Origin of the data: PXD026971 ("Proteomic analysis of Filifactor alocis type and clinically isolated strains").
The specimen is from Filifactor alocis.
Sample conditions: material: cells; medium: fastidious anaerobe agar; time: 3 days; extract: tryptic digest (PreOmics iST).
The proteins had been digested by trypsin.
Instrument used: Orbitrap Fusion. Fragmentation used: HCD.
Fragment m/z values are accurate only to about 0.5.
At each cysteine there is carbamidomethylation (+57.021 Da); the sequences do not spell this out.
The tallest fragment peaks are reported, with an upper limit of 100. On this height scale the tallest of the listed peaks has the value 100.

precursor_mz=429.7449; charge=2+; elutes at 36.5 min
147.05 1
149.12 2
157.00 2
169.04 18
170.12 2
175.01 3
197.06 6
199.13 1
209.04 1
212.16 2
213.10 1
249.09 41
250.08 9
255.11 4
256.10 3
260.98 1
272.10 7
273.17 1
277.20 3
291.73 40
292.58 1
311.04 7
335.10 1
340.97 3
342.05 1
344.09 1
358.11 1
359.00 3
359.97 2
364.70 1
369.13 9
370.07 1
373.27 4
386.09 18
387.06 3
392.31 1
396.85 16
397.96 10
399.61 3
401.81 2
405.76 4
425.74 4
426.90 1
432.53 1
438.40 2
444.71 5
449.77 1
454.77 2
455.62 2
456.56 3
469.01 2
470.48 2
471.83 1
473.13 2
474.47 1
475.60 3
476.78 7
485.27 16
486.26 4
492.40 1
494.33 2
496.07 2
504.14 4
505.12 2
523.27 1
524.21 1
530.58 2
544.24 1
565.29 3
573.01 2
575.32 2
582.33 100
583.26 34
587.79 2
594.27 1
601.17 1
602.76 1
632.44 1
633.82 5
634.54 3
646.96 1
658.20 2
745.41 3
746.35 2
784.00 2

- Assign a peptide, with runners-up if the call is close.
  IYPVNPR, high

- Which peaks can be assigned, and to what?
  {"582.33": "y_5", "249.09": "a_2", "291.73": "y_5^2+", "583.26": "y_5 M+1", "386.09": "y_3", "485.27": "y_4", "369.13": "y_3-NH3", "272.10": "y_2", "373.27": "y_6^2+", "486.26": "y_4 M+1", "255.11": "y_2-NH3", "565.29": "y_5-NH3", "745.41": "y_6", "277.20": "b_2", "387.06": "y_3 M+1", "175.01": "y_1", "746.35": "y_6 M+1", "370.07": "y_3-NH3 M+1"}

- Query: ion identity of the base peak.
  The m/z 582.33 peak is y_5, meaning the last 5 residues (PVNPR), charge 1+.